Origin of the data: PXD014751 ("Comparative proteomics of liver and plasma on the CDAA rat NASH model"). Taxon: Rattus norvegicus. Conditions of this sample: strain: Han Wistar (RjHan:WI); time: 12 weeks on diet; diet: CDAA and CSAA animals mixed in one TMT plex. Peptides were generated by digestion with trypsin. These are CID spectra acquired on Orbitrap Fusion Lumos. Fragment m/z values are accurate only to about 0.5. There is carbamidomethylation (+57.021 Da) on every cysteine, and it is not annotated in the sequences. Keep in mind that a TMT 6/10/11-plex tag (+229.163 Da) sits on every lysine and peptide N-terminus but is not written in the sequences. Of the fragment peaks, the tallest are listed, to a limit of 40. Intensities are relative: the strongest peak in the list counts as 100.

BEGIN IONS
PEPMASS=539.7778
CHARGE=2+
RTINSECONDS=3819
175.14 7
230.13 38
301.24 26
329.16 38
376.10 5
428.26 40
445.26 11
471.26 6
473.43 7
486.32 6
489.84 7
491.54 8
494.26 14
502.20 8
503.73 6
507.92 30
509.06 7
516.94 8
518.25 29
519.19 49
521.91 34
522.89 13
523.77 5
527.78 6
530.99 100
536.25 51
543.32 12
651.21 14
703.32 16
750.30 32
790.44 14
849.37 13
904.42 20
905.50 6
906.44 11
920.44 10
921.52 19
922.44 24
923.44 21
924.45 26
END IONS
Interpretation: VVDCSNR
Posterior probability: 99%
Modified residues: only the fixed ones | Mass error: -2.7 ppm | Intensity explained: 58% | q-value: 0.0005 | Neutral mass: 1077.541 Da | Residues the ladder does not order: none
Ion assignments: precursor-18^2 = 530.99, y4 = 536.25, y4-17 = 519.19, b2 = 428.26, b1 = 329.16, y6 = 750.30, y4-18 = 518.25, a1 = 301.24, b6 = 904.42, b4 = 703.32, b5 = 790.44, y5 = 651.21, b3 = 543.32, y1 = 175.14, b6 iso1 = 905.50, y3 = 376.10